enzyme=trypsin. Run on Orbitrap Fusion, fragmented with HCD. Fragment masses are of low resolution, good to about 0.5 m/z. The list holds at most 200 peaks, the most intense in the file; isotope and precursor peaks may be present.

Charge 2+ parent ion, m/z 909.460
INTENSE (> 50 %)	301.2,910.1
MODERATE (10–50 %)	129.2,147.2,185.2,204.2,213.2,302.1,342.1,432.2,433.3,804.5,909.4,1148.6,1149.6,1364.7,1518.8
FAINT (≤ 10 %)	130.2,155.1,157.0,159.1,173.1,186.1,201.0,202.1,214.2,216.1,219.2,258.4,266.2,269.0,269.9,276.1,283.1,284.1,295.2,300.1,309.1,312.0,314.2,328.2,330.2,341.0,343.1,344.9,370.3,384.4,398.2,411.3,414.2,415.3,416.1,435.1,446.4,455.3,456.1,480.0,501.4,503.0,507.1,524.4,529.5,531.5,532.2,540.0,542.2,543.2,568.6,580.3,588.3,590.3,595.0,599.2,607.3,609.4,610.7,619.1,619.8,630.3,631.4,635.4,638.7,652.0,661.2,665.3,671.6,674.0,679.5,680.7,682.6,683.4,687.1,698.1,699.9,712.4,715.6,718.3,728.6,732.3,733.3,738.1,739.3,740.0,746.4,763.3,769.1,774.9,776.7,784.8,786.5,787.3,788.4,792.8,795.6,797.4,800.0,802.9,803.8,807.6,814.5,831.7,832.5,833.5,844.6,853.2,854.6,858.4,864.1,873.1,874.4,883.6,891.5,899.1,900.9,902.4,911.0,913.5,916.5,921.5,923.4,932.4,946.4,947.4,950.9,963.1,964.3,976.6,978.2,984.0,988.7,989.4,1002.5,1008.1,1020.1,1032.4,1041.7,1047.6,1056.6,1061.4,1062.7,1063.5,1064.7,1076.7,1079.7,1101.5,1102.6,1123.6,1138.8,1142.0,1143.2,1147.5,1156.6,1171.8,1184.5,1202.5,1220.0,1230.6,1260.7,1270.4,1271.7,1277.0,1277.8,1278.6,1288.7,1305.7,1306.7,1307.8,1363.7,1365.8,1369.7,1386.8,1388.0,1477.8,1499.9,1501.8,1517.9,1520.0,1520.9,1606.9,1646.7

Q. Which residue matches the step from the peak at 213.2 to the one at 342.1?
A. Taking the difference yields 128.9, in agreement with glutamate (E), residue mass 129.0.

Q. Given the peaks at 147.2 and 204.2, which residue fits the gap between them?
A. The residue mass of glycine (G) is 57.0, which matches the gap of 57.0.

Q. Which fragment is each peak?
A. 147.2 [y1 +K], 204.2 [y2 +G], 301.2 [y3 +P], 432.2 [y4 +M], 946.4 [y8], 1061.4 [y9 +D], 1148.6 [y10 +S], 1363.7 [y12 +SK], 682.6 [y12 2+], 803.8 [y14 2+ +EL], 213.2 [b2 +LV], 342.1 [b3 +E], 455.3 [b4 +L], 542.2 [b5 +S], 1101.5 [b10], 1386.8 [b12 +WV], 1517.9 [b13 +M], 129.2 [y1-H2O], 283.1 [y3-H2O], 414.2 [y4-H2O], 185.2 [a2], 314.2 [a3], 739.3 [b7-H2O or y13 2+], 159.1 [immonium W], 947.4 [y8 isotope], 1102.6 [b10 isotope]

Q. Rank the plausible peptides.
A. LVELSKSDDNWVMPGK - 0.99

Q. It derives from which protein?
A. Methanol dehydrogenase, alpha subunit (mxaF, A0A1P8QPB7), residues 31 to 46; it is shared, with other genes numbering 1.

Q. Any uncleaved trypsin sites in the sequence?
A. It contains 1, located after K6.

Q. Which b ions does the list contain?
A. b2, b3, b4, b5, b10, b12 and b13.